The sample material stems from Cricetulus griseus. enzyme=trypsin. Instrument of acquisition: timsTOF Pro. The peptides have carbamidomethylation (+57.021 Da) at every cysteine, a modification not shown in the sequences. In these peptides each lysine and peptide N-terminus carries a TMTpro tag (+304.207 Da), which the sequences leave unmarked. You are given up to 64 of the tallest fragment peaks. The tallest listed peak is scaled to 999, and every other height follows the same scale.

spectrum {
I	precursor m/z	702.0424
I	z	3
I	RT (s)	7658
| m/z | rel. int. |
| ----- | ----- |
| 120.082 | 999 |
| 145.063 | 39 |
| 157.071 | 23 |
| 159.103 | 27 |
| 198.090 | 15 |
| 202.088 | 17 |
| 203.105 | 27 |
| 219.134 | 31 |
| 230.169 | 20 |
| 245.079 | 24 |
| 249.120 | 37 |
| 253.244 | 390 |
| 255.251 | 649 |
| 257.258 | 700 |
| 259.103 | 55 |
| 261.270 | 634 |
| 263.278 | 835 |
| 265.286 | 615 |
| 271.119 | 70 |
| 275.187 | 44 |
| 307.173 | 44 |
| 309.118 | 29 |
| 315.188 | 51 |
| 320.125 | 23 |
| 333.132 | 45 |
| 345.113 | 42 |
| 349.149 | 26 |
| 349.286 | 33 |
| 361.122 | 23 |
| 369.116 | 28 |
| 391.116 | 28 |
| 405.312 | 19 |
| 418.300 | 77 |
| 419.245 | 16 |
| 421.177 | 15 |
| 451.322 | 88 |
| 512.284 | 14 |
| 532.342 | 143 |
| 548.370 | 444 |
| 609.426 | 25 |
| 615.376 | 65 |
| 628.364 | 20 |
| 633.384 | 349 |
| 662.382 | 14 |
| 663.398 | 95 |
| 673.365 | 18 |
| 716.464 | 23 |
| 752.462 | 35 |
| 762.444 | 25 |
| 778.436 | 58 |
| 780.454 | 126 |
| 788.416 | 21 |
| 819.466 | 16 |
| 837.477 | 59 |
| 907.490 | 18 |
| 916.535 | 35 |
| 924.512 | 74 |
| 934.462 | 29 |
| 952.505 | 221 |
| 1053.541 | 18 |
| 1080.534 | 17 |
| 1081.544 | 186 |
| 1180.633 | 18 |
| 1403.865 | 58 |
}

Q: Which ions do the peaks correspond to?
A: [(451.322, "y1"), (548.370, "y2"), (663.398, "y3"), (924.512, "y5"), (512.284, "y6++"), (418.300, "b1"), (532.342, "b2"), (633.384, "b3"), (780.454, "b4"), (837.477, "b5"), (952.505, "b6"), (1081.544, "b7"), (1180.633, "b8"), (907.490, "y5-NH3"), (615.376, "b3-H2O"), (762.444, "b4-H2O"), (819.466, "b5-H2O"), (752.462, "a4"), (320.125, "internal FGD"), (120.082, "imm. F")]

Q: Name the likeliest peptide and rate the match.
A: LNTFGDEVFNDPK (almost certain)

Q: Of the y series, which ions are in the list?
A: y1, y2, y3, y5 and y6.

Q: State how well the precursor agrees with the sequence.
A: Calculation gives m/z 702.0451, hence an error of -3.8 ppm.

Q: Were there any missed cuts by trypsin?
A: None.

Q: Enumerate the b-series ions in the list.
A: b1, b2, b3, b4, b5, b6, b7 and b8.